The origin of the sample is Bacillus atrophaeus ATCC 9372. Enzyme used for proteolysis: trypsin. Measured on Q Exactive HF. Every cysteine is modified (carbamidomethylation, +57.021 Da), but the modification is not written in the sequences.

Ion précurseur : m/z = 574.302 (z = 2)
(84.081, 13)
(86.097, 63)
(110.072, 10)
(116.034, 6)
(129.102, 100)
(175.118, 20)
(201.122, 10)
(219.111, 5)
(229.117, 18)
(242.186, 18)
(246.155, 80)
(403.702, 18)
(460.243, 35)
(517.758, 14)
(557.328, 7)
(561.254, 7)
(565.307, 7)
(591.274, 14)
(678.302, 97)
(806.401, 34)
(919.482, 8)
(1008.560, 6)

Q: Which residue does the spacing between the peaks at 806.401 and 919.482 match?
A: The residue mass of leucine or isoleucine (L/I) is 113.084, which matches the gap of 113.081.

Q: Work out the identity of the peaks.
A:
* 175.118 = y1
* 246.155 = y2
* 591.274 = y5
* 678.302 = y6
* 806.401 = y7
* 403.702 = y7++
* 919.482 = y8
* 460.243 = y8++
* 517.758 = y9++
* 229.117 = b2
* 557.328 = b5
* 201.122 = a2
* 242.186 = internal IK
* 84.081 = K-NH3 immonium
* 86.097 = L/I immonium

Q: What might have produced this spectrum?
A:
- IDIKSETDAR	99%

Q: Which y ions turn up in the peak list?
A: y1, y2, y5, y6, y7, y8 and y9.